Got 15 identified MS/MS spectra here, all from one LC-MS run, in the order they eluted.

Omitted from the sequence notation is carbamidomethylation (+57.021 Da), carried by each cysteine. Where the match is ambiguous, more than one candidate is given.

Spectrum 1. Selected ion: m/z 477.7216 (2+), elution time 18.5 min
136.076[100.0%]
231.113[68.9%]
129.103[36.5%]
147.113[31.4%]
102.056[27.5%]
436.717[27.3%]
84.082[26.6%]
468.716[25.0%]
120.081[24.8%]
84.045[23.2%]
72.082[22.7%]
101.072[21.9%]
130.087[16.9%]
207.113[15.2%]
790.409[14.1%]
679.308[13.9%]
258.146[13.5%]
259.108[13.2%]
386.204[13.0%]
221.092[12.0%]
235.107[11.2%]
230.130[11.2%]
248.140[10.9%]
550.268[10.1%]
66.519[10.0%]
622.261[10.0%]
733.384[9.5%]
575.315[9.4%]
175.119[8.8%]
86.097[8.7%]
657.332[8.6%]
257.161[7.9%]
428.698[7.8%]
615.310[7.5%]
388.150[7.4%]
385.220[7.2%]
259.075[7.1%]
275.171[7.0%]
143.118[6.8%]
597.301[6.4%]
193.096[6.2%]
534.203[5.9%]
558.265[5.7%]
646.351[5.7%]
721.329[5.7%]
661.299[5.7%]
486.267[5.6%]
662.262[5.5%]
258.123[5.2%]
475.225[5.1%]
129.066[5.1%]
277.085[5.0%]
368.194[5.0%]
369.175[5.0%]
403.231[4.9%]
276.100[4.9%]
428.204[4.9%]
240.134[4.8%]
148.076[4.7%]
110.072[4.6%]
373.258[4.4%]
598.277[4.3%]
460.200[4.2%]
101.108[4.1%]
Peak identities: 147.11 [y1 +K], 275.17 [y2 +Q], 403.23 [y3 +Q], 550.27 [y4 +M(ox)], 679.31 [y5 +E], 129.10 [y1-H2O], 130.09 [y1-NH3], 257.16 [y2-H2O], 258.15 [y2-NH3], 385.22 [y3-H2O], 386.20 [y3-NH3], 486.27 [y4-CH4SO], 615.31 [y5-CH4SO], 661.30 [y5-H2O], 258.12 [b2-H2O], 259.11 [b2-NH3], 388.15 [b3-NH3], 534.20 [b4-H2O], 662.26 [b5-H2O], 101.07 [a1], 248.14 [a2], 468.72 [parent-H2O^2], 84.05 [immonium E-H2O], 84.08 [immonium K-NH3], 101.11 [immonium K], 102.06 [immonium E], 120.08 [immonium F]
Sequences that fit: {"QFEM(ox)QQK": 0.99}
Cleavages seen: 5 of 6
Probable second peptide in the scan: YGSASDVVR (2+), giving 175.12 [y1], 221.09 [b2], 373.26 [y3], 575.32 [y5], 646.35 [y6], 733.38 [y7], 790.41 [y8]

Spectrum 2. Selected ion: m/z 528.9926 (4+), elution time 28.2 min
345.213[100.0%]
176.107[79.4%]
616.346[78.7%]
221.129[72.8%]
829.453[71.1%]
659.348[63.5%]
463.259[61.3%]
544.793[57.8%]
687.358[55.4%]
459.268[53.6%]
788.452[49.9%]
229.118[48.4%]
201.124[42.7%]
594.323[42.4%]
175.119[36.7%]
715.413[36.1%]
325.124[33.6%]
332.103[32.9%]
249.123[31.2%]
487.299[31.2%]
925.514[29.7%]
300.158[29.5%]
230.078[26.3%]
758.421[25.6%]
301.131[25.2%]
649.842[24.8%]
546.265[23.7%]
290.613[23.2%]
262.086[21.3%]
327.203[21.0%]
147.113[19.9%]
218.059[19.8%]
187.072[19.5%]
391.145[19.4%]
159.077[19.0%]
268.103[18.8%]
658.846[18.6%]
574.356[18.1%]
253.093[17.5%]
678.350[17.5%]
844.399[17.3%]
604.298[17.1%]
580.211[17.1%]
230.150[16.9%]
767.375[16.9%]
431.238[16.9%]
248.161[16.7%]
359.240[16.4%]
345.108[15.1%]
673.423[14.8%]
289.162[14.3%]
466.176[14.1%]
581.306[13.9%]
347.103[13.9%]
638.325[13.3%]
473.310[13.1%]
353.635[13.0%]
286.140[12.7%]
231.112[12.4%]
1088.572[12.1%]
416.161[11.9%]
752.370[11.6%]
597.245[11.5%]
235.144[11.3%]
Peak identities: 147.11 [y1 +K], 248.16 [y2 +T], 345.21 [y3 +P], 473.31 [y4 +K], 574.36 [y5 +T], 673.42 [y6 +V], 788.45 [y7 +D], 925.51 [y8 +H], 463.26 [y8^2], 1088.57 [y9 +Y], 544.79 [y9^2], 594.32 [y10^2 +V], 658.85 [y11^2 +E], 687.36 [y12^2 +G], 767.38 [y13^2 +C], 249.12 [b2 +FT], 466.18 [b4 +CG], 580.21 [b5 +N], 230.15 [y2-H2O], 327.20 [y3-H2O], 649.84 [y11-H2O^2], 678.35 [y12-H2O^2], 844.40 [y15-NH3^2], 231.11 [b2-H2O], 391.15 [b3-H2O], 221.13 [a2], 159.08 [internal-GE-CO], 187.07 [internal-GE], 201.12 [internal-VT], 218.06 [internal-CG], 229.12 [internal-EV], 253.09 [internal-HD], 262.09 [internal-TC], 286.14 [internal-GEV], 301.13 [internal-YH], 332.10 [internal-CGN], 347.10 [internal-CGE]
Sequences that fit: {"FTCGNCGEVYHDVTKPTK": 0.99}
Cleavages seen: 15 of 17
Probable second peptide in the scan: DNNVEQALR (2+), giving 175.12 [y1], 230.08 [b2], 359.24 [y3], 487.30 [y4], 616.35 [y5], 715.41 [y6], 829.45 [y7]

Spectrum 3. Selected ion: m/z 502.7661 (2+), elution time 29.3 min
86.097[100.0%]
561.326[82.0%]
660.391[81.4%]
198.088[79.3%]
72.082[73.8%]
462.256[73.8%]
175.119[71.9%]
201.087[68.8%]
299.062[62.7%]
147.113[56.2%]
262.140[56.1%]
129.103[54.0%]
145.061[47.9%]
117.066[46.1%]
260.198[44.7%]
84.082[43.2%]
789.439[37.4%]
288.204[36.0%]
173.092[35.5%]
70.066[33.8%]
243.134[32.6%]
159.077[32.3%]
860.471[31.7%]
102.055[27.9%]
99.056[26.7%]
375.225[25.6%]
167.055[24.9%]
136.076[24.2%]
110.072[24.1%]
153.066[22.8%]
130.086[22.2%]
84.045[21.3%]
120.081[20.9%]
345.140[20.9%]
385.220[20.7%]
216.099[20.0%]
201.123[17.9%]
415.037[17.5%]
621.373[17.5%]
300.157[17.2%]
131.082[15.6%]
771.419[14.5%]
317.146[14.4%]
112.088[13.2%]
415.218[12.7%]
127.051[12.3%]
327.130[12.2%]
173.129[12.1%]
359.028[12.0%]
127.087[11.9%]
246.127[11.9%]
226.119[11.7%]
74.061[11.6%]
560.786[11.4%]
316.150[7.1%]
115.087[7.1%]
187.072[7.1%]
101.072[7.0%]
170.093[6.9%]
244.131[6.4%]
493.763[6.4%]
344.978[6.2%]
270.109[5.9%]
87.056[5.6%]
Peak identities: 147.11 [y1 +K], 262.14 [y2 +D], 375.23 [y3 +L], 462.26 [y4 +S], 561.33 [y5 +V], 660.39 [y6 +V], 789.44 [y7 +E], 860.47 [y8 +A], 145.06 [b2 +GS], 216.10 [b3 +A], 345.14 [b4 +E], 129.10 [y1-H2O], 130.09 [y1-NH3], 244.13 [y2-H2O], 771.42 [y7-H2O], 127.05 [b2-H2O], 198.09 [b3-H2O], 327.13 [b4-H2O], 117.07 [a2], 317.15 [a4], 493.76 [parent-H2O^2], 131.08 [internal-SA-CO], 159.08 [internal-SA], 173.09 [internal-AE-CO], 173.13 [internal-SL-CO], 201.09 [internal-AE], 201.12 [internal-SL], 300.16 [internal-AEV], 316.15 [internal-SLD], 415.22 [internal-EVVS], 72.08 [immonium V], 84.05 [immonium E-H2O], 84.08 [immonium K-NH3], 86.10 [immonium L/I], 102.06 [immonium E]
Sequences that fit: {"GSAEVVSLDK": 0.99}
Cleavages seen: 8 of 9

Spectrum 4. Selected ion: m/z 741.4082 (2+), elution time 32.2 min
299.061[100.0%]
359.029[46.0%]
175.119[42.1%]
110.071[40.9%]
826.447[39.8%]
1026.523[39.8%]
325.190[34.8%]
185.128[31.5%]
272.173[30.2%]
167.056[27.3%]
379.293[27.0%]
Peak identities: 175.12 [y1 +R], 272.17 [y2 +P], 826.45 [y7], 1026.52 [y9 +EA], 185.13 [b2 +LA], 325.19 [b4-H2O]
Sequences that fit: {"LAASIEAPAETRPR": 0.90}
Cleavages seen: 5 of 13

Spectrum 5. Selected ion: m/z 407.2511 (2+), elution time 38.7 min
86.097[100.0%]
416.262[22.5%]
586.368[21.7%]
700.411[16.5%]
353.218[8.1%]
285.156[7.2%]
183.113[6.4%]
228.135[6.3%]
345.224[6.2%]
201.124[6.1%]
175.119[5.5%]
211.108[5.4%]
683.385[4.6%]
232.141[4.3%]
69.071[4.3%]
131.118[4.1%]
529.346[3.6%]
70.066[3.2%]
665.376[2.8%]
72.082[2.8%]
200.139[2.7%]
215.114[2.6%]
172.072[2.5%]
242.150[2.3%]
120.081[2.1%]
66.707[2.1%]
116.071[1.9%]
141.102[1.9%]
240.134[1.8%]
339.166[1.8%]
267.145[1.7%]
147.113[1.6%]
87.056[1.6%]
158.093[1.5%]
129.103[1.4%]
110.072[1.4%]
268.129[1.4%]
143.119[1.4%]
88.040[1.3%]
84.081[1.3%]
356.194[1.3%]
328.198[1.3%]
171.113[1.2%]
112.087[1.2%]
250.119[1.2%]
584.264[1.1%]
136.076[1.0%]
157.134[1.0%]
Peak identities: 175.12 [y1 +R], 232.14 [y2 +G], 345.22 [y3 +I], 416.26 [y4 +A], 529.35 [y5 +L], 586.37 [y6 +G], 700.41 [y7 +N], 228.14 [b2 +IN], 285.16 [b3 +G], 158.09 [y1-NH3], 215.11 [y2-NH3], 328.20 [y3-NH3], 683.39 [y7-NH3], 211.11 [b2-NH3], 267.15 [b3-H2O], 268.13 [b3-NH3], 200.14 [a2], 143.12 [internal-GL-CO], 171.11 [internal-GL], 172.07 [internal-NG], 242.15 [internal-GLA], 356.19 [internal-NGLA], 86.10 [immonium L/I], 87.06 [immonium N], 112.09 [immonium R-NH3]
Sequences that fit: {"INGLAIGR": 0.99}
Cleavages seen: 7 of 7

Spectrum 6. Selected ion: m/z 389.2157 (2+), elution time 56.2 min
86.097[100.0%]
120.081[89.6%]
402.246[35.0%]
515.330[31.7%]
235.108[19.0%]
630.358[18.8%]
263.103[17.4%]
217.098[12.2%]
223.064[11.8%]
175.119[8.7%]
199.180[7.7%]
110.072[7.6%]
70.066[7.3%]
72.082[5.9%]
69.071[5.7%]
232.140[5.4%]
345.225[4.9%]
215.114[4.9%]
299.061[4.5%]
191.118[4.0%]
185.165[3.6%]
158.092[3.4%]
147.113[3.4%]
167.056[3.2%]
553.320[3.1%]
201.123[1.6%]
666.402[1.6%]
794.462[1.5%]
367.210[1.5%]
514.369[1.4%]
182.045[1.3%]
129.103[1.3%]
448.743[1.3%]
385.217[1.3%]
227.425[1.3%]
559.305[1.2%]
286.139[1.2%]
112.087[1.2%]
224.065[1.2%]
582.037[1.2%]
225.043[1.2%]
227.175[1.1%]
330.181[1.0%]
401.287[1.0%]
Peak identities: 175.12 [y1 +R], 232.14 [y2 +G], 345.23 [y3 +L], 402.25 [y4 +G], 515.33 [y5 +I], 630.36 [y6 +D], 263.10 [b2 +FD], 158.09 [y1-NH3], 215.11 [y2-NH3], 385.22 [y4-NH3], 235.11 [a2], 286.14 [internal-DIG], 86.10 [immonium L/I], 112.09 [immonium R-NH3], 120.08 [immonium F]
Sequences that fit: {"FDIGLGR": 0.99}
Cleavages seen: 6 of 6

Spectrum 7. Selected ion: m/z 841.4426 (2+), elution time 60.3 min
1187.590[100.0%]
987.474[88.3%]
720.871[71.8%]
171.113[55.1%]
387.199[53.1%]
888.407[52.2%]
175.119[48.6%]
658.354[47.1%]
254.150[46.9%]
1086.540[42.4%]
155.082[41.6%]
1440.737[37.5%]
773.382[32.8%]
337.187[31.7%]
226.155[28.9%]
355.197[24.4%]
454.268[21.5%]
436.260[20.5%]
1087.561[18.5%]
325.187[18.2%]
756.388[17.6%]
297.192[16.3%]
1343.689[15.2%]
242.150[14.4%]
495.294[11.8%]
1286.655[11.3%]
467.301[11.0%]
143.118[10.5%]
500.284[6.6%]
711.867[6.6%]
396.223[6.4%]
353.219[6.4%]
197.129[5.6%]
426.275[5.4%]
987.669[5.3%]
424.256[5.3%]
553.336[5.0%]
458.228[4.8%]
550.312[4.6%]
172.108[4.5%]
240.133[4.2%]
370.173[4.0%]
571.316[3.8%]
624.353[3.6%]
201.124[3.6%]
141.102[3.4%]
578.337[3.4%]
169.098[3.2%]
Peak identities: 175.12 [y1 +R], 387.20 [y3 +PD], 500.28 [y4 +I], 658.35 [y6 +GT], 773.38 [y7 +D], 888.41 [y8 +D], 987.47 [y9 +V], 1086.54 [y10 +V], 1187.59 [y11 +T], 1286.66 [y12 +V], 1343.69 [y13 +G], 1440.74 [y14 +P], 720.87 [y14^2], 756.39 [y15^2 +A], 171.11 [b2 +VA], 242.15 [b3 +A], 396.22 [b5 +PG], 495.29 [b6 +V], 370.17 [y3-NH3], 711.87 [y14-H2O^2], 143.12 [a2], 467.30 [a6], 141.10 [internal-AP-CO], 155.08 [internal-PG], 169.10 [internal-AP], 201.12 [internal-VT], 240.13 [internal-AAP], 254.15 [internal-PGV], 325.19 [internal-APGV], 355.20 [internal-PGVT], 454.27 [internal-PGVTV], 553.34 [internal-PGVTVV]
Sequences that fit: {"VAAPGVTVVDDGTIPDR": 0.99}
Cleavages seen: 13 of 16

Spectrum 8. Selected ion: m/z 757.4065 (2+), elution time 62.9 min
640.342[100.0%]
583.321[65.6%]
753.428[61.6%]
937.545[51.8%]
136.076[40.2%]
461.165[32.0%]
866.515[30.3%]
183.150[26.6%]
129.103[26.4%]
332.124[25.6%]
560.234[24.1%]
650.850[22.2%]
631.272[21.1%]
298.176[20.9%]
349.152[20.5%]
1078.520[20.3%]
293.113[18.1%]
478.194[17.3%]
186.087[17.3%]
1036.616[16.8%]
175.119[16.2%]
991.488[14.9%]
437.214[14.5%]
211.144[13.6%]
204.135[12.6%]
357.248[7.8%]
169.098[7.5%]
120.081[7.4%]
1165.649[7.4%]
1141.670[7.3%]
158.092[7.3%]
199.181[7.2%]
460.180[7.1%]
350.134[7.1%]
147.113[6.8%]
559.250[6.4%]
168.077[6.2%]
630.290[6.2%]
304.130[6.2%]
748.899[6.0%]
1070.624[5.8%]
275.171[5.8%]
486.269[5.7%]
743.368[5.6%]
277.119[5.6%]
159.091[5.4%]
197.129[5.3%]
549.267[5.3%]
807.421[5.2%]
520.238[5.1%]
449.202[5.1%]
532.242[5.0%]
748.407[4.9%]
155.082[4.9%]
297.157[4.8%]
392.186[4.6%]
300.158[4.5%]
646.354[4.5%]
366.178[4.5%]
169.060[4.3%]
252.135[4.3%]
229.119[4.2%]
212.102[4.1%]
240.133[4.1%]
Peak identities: 147.11 [y1 +K], 204.14 [y2 +G], 275.17 [y3 +A], 486.27 [y5 +PN], 583.32 [y6 +P], 640.34 [y7 +G], 753.43 [y8 +I], 866.52 [y9 +I], 937.55 [y10 +A], 1036.62 [y11 +V], 1165.65 [y12 +E], 186.09 [b2 +QG], 349.15 [b3 +Y], 478.19 [b4 +E], 129.10 [y1-H2O], 168.08 [b2-H2O], 169.06 [b2-NH3], 332.12 [b3-NH3], 460.18 [b4-H2O], 461.17 [b4-NH3], 559.25 [b5-H2O], 560.23 [b5-NH3], 630.29 [b6-H2O], 631.27 [b6-NH3], 743.37 [b7-H2O], 158.09 [a2], 748.41 [parent-H2O^2], 748.90 [parent-NH3^2], 155.08 [internal-GP], 212.10 [internal-PN], 229.12 [internal-EV], 252.14 [internal-GPP], 293.11 [internal-YE], 300.16 [internal-EVA], 350.13 [internal-GYE], 366.18 [internal-GPPN], 437.21 [internal-PPNAG], 449.20 [internal-GYEV], 136.08 [immonium Y]
Sequences that fit: {"QGYEVAIIGPPNAGK": 0.99}
Cleavages seen: 12 of 14

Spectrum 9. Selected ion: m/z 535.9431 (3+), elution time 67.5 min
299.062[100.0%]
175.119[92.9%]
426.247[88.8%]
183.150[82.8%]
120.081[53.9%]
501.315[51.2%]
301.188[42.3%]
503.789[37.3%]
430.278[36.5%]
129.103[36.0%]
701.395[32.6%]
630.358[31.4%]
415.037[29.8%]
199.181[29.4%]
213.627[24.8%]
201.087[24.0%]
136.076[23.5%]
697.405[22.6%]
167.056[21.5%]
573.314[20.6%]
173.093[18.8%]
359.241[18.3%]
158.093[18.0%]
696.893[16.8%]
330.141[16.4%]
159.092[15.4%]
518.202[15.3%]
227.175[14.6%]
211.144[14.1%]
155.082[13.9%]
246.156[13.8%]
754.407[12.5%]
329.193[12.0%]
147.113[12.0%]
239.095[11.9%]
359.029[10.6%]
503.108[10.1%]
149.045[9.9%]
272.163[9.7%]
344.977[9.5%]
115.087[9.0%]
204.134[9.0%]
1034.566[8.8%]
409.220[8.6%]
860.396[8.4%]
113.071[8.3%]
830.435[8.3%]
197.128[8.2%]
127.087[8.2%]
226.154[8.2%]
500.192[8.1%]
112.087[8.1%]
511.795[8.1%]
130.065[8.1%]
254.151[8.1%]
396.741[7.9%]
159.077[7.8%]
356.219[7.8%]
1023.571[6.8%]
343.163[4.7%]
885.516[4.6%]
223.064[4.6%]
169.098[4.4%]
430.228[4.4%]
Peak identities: 175.12 [y1 +R], 246.16 [y2 +A], 359.24 [y3 +L], 430.28 [y4 +A], 501.32 [y5 +A], 630.36 [y6 +E], 701.40 [y7 +A], 830.44 [y8 +E], 227.18 [b2 +II], 356.22 [b3 +E], 158.09 [y1-NH3], 199.18 [a2], 343.16 [internal-AEAA], 112.09 [immonium R-NH3], 136.08 [immonium Y]
Sequences that fit: {"IIEAYDAEAEAALAR": 0.99}
Cleavages seen: 10 of 14

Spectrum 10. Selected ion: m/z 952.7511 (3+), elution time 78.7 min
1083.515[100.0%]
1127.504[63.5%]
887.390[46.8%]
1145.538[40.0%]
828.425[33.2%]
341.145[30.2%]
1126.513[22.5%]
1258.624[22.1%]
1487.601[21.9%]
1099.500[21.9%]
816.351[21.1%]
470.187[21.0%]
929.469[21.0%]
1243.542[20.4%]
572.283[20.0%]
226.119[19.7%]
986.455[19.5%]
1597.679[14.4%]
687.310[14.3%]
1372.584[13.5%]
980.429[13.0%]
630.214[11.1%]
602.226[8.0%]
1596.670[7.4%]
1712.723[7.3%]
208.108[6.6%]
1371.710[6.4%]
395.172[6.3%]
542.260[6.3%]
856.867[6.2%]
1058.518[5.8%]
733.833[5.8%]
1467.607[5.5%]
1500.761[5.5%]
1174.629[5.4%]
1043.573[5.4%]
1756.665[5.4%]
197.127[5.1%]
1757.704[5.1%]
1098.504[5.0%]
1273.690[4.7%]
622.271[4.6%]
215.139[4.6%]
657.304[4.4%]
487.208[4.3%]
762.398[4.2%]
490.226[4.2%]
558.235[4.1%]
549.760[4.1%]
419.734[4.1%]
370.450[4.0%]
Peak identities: 572.28 [y4], 687.31 [y5 +D], 816.35 [y6 +E], 887.39 [y7 +A], 986.46 [y8 +V], 1083.52 [y9 +P], 542.26 [y9^2], 1243.54 [y10 +C], 622.27 [y10^2], 1372.58 [y11 +E], 1487.60 [y12 +D], 1712.72 [y14 +PQ], 856.87 [y14^2], 226.12 [b2 +QP], 208.11 [b2-H2O], 395.17 [b3-NH3], 558.24 [b4-NH3], 657.30 [b5-NH3], 980.43 [b8-NH3], 490.23 [b8-H2O^2], 1126.51 [b9-H2O], 1127.50 [b9-NH3], 733.83 [b12-H2O^2], 1596.67 [b13-NH3], 197.13 [internal-PV], 341.15 [internal-PQD], 470.19 [internal-PQDE], 630.21 [internal-PQDEC]
Sequences that fit: {"QPWYVEHGFPQDECPVAEDYYAR": 0.99}
Cleavages seen: 11 of 22

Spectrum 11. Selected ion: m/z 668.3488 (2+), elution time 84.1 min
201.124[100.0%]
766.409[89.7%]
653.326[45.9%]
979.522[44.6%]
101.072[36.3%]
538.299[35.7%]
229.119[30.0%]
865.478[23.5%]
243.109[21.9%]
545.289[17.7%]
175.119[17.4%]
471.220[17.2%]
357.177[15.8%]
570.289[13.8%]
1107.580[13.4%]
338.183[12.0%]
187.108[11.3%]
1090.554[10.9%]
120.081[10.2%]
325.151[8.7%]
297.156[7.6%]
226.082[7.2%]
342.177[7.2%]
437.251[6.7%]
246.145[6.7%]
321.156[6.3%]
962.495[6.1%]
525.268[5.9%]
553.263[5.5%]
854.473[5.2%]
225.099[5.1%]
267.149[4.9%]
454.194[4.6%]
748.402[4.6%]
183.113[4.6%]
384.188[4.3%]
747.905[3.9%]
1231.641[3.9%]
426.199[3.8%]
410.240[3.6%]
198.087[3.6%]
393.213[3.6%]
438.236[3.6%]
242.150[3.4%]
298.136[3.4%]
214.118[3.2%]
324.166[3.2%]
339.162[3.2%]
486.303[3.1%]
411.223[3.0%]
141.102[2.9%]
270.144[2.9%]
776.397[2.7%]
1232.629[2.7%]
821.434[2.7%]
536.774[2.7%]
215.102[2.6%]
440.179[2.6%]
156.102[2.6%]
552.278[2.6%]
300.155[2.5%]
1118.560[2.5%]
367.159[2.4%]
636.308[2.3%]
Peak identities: 175.12 [y1 +R], 338.18 [y2 +Y], 437.25 [y3 +V], 538.30 [y4 +T], 653.33 [y5 +D], 766.41 [y6 +I], 865.48 [y7 +V], 979.52 [y8 +N], 1107.58 [y9 +Q], 229.12 [b2 +DI], 357.18 [b3 +Q], 471.22 [b4 +N], 570.29 [b5 +V], 321.16 [y2-NH3], 748.40 [y6-H2O], 962.50 [y8-NH3], 1090.55 [y9-NH3], 545.29 [y9-H2O^2], 454.19 [b4-NH3], 552.28 [b5-H2O], 553.26 [b5-NH3], 201.12 [a2], 214.12 [internal-NV], 242.15 [internal-IQ], 243.11 [internal-QN], 342.18 [internal-QNV], 101.07 [immonium Q]
Sequences that fit: {"DIQNVIDTVYR": 0.99}
Cleavages seen: 9 of 10

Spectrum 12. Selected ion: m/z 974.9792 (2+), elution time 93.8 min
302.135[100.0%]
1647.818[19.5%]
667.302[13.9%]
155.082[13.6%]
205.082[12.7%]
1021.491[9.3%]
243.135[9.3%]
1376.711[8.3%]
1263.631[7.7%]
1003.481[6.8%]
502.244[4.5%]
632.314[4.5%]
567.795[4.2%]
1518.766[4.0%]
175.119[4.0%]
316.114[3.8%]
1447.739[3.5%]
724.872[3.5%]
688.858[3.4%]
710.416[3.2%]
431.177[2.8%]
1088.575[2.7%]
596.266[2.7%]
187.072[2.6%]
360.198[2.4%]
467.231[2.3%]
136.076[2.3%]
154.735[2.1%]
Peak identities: 205.08 [y2 +GE], 302.14 [y3 +P], 431.18 [y4 +E], 467.23 [b4], 596.27 [b5 +E], 667.30 [b6 +A], 1021.49 [b10], 567.80 [b11^2 +L], 1263.63 [b12 +E], 632.31 [b12^2], 1376.71 [b13 +L], 688.86 [b13^2], 1447.74 [b14 +A], 1518.77 [b15 +A], 1647.82 [b16 +E], 187.07 [y2-H2O], 1003.48 [b10-H2O], 502.24 [b10-H2O^2], 155.08 [internal-PG], 243.14 [internal-LE]
Sequences that fit: {"TDHLEAPASVLELAAEPGE": 0.99}
Cleavages seen: 11 of 18

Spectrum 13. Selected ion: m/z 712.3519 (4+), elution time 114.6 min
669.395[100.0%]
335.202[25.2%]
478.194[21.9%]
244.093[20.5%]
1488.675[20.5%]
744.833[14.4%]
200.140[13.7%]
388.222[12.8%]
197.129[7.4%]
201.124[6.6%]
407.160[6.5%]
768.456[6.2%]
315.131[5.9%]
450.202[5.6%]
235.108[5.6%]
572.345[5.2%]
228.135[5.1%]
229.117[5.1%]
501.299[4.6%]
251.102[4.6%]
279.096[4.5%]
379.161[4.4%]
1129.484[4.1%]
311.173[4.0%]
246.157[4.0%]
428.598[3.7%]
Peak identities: 388.22 [y4], 501.30 [y5 +I], 572.35 [y6 +A], 669.40 [y7 +P], 335.20 [y7^2], 768.46 [y8 +V], 244.09 [b3 +GAD], 407.16 [b4 +Y], 478.19 [b5 +A], 379.16 [a4], 450.20 [a5], 197.13 [internal-PV], 201.12 [internal-IS], 229.12 [internal-LD], 235.11 [internal-YA]
Sequences that fit: {"GADYAPVYTDTLHLDMSDIVPAISGPK": 0.90}
Cleavages seen: 8 of 26

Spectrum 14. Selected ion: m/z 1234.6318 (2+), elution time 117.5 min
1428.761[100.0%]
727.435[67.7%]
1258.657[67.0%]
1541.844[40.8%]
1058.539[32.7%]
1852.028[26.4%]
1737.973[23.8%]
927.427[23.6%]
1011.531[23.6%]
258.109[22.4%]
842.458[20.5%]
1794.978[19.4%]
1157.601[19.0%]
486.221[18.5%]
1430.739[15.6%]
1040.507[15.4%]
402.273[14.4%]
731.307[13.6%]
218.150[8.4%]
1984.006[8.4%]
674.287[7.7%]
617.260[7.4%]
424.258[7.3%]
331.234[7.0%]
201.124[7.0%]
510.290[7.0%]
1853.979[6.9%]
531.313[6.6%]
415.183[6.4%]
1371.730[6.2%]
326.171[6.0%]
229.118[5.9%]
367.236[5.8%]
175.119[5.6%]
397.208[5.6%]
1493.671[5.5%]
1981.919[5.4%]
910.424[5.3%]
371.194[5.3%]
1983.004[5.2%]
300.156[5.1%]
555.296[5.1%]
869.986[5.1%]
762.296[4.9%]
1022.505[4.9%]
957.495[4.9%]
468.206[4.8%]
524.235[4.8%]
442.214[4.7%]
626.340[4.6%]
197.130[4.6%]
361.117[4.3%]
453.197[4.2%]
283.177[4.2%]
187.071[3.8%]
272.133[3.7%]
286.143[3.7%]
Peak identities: 218.15 [y2 +AK], 331.23 [y3 +I], 402.27 [y4 +A], 531.31 [y5 +E], 727.44 [y7 +PV], 842.46 [y8 +D], 957.50 [y9 +D], 1058.54 [y10 +T], 1157.60 [y11 +V], 1258.66 [y12 +T], 1371.73 [y13 +I], 1428.76 [y14 +G], 1541.84 [y15 +L], 1737.97 [y17 +PV], 1794.98 [y18 +G], 1852.03 [y19 +G], 229.12 [b2 +DL], 286.14 [b3 +G], 415.18 [b4 +E], 486.22 [b5 +A], 617.26 [b6 +M], 674.29 [b7 +G], 731.31 [b8 +G], 927.43 [b10 +PV], 1040.51 [b11 +L], 468.21 [b5-H2O], 1022.51 [b11-H2O], 201.12 [a2], 187.07 [internal-GE], 197.13 [internal-PV], 258.11 [internal-GEA], 300.16 [internal-LGE], 326.17 [internal-PVE], 367.24 [internal-GPVL], 371.19 [internal-LGEA], 397.21 [internal-PVEA], 510.29 [internal-PVEAI]
Sequences that fit: {"DLGEAMGGPVLGITVTDDPVEAIAK": 0.99}
Cleavages seen: 20 of 24

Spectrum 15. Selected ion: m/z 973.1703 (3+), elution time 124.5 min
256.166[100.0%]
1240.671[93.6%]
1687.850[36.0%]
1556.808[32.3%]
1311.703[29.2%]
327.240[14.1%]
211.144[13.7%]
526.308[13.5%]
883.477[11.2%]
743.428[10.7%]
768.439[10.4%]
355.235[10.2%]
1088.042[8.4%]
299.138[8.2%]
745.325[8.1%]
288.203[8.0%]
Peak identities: 288.20 [y2 +LR], 526.31 [y4 +HT], 768.44 [y6 +EI], 1240.67 [y10], 1311.70 [y11 +A], 1556.81 [y14 +GST], 1687.85 [y15 +M], 1088.04 [y20^2], 256.17 [b3 +AAL], 355.24 [b4 +V], 743.43 [b8], 327.24 [a4]
Sequences that fit: {"AALVTSSLSTDAIMGSTAPFLDEIHTLR": 0.90}
Cleavages seen: 10 of 27

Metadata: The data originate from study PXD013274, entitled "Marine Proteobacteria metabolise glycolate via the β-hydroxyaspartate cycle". The sample was taken from Paracoccus denitrificans PD1222. Sample conditions: strain: PD1222; material: cells; time: mid-exponential phase; extract: SDS lysate, tryptic peptides (SP3). Digested with trypsin. These spectra were measured on Q Exactive.